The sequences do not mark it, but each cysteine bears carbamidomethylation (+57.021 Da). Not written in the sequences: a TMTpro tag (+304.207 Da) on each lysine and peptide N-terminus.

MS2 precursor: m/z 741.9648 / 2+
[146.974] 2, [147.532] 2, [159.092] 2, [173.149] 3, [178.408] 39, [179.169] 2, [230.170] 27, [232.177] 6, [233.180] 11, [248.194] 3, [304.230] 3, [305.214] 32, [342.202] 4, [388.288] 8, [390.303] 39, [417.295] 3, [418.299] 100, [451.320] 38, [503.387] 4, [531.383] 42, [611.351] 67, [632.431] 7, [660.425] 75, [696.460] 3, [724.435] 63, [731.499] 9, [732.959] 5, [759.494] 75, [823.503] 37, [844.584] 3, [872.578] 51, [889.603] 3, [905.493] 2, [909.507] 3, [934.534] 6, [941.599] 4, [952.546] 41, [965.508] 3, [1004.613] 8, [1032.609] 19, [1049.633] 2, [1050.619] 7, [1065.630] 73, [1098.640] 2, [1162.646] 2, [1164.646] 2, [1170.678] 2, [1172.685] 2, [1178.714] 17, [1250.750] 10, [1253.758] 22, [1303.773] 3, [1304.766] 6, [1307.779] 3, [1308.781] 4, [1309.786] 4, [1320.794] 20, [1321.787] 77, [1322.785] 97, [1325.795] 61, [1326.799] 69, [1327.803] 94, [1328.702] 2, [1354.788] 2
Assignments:
ion	m/z
intact tag	305.214
internal-IEV	342.202
a1	390.303
b1	418.299
y1	451.320
a2	503.387
b2	531.383
y2	611.351
a3	632.431
b3	660.425
y3	724.435
a4	731.499
prec-H2O++	732.959
b4	759.494
y4	823.503
a5	844.584
b5	872.578
y5-H2O	934.534
y5	952.546
a6	1004.613
b6	1032.609
y6	1065.630
What it could be:
* IIEVLCK: confident, 99%
PTMs: only the fixed ones
Theoretical neutral mass: 1481.9137 Da
Precursor error: +0.9 ppm
Explained intensity: 56%
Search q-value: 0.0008
Taxon: Homo sapiens

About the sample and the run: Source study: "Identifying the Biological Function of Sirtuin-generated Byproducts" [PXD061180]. Sampled organism(s): Homo sapiens. Conditions of this sample: strain: HCT116; material: cell lysate; extract: soluble fraction after 48-58 °C heat gradient; multiplexed treatments: water control, O-acetyl-ADP-ribose, ADP-ribose, nicotinamide, NAD, AMP (1 mM each). The digesting enzyme was trypsin. The mass spectrometer used was Orbitrap Fusion Lumos, with HCD as the fragmentation method.